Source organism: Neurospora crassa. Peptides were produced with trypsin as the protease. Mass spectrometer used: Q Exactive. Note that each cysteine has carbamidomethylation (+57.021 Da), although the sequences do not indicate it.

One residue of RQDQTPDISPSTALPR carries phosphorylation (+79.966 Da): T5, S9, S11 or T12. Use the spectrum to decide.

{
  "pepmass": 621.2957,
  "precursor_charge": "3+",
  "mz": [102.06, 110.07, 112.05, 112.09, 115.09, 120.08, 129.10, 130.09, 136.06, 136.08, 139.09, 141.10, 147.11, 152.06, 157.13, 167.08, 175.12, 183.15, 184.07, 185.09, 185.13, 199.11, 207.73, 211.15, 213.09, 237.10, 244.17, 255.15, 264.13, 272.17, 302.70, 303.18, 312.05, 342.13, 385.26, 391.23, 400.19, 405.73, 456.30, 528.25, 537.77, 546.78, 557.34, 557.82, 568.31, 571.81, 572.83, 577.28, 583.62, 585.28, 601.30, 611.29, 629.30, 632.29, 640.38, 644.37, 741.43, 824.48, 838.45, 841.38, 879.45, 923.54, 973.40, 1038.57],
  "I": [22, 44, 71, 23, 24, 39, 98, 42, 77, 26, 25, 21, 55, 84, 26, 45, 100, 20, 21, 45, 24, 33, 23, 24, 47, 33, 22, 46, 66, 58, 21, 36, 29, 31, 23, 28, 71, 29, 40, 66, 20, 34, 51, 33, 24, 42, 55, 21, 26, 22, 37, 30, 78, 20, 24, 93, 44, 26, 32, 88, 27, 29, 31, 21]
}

The evidence from y6 at 644.37 and y7 at 741.43 fits S9 and not S11. Checked against y5 at 557.34, y6 at 644.37 and y7 at 741.43: S9 fits, no fit for T12. Ion evidence (b5 at 629.30 and b7 at 841.38) fits S9, not T5. S9 bears the modification, and the peptide is RQDQTPDIS(ph)PSTALPR.

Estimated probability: 0.99
What each peak is: 175.12: y1; 272.17: y2; 385.26: y3; 456.30: y4; 557.34: y5; 644.37: y6; 741.43: y7; 400.19: b3; 528.25: b4; 629.30: b5; 841.38: b7; 255.15: y2-NH3; 405.73: y8-H3PO4^2; 923.54: y9-H3PO4; 1038.57: y10-H3PO4; 568.31: y11-H3PO4^2; 611.29: b5-H2O; 601.30: a5; 112.09: immonium R-NH3